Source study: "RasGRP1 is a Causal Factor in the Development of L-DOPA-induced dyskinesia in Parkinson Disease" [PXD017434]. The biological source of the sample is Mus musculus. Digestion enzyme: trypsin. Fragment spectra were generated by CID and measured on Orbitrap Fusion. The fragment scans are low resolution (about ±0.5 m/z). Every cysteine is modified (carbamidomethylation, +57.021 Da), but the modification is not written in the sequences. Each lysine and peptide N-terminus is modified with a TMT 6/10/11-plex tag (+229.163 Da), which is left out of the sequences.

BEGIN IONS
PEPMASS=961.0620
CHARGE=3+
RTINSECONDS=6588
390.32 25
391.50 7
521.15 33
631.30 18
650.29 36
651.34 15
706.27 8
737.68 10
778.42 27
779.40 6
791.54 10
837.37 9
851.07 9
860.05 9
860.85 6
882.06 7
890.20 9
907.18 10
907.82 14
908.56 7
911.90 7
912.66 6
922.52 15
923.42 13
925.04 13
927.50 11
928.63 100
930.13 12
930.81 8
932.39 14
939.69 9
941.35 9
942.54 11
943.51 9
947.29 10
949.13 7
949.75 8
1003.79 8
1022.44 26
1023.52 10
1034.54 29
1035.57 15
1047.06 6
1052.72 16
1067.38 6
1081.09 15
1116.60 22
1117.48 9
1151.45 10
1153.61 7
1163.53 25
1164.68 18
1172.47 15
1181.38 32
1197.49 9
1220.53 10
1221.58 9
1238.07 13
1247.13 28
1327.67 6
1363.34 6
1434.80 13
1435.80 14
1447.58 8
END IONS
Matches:
1. LSSNCSGVEGDVT[+79.9663]DEDEGAEMSQR	0.98
Modified residues: phosphorylation on T13
Chemical formula: C106[13C]4H179N31[15N]O52PS2
Calculated monoisotopic mass: 2880.1630 Da
Precursor mass error: +0.4 ppm
Bonds covered: 13 of 23
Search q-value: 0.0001
Species: Mus musculus
Order not shown by the fragments: L1-N4, S6-V8, D11-V12, T13-D14, D16-E17, S22-R24
Fragment ions: {"390.32": "y3", "391.50": "y3 M+1", "521.15": "y4", "631.30": "b4", "650.29": "y5", "651.34": "y5 M+1", "778.42": "y7", "779.40": "y7 M+1", "791.54": "b5", "851.07": "y15-H2O²⁺", "860.05": "y15²⁺", "928.63": "precursor-H3PO4³⁺", "1003.79": "b17-H3PO4²⁺", "1022.44": "y9", "1023.52": "y9 M+1", "1034.54": "b8", "1035.57": "b8 M+1", "1052.72": "b17²⁺", "1067.38": "b19-H3PO4²⁺", "1081.09": "b18²⁺", "1116.60": "b19²⁺", "1151.45": "y10", "1163.53": "b9", "1164.68": "b9 M+1", "1181.38": "b20²⁺", "1197.49": "b21-H3PO4²⁺", "1220.53": "b10", "1221.58": "b10 M+1", "1434.80": "b12", "1435.80": "b12 M+1", "1447.58": "y12"}